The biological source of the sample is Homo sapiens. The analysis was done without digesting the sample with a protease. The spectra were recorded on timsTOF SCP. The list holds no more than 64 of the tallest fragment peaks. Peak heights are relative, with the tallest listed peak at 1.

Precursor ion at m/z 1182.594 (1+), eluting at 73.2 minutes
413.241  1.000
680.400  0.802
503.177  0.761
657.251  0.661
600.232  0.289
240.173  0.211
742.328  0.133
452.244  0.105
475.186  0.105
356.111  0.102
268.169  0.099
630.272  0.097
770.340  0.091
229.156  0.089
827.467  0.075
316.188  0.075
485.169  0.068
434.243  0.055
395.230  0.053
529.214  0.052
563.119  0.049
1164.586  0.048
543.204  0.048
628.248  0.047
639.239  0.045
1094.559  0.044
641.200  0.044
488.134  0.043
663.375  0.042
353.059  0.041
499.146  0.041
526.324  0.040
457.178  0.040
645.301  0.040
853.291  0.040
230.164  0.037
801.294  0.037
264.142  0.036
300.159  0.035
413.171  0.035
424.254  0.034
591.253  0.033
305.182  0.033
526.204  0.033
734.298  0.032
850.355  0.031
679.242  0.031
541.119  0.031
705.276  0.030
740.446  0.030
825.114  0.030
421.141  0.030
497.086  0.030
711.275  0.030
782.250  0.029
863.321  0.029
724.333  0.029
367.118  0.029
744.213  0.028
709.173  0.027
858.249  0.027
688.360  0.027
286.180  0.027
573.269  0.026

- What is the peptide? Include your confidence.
  1) (pyro)-QDEFPGIPSPL: 90%

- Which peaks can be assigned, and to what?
  y2	229.16
y3	316.19
y4	413.24
y5	526.32
y7	680.40
y8	827.47
b3	356.11
b4	503.18
b5	600.23
b6	657.25
b7	770.34
y4-H2O	395.23
b6-H2O	639.24
b8-NH3	850.36
a4	475.19
internal PGI	268.17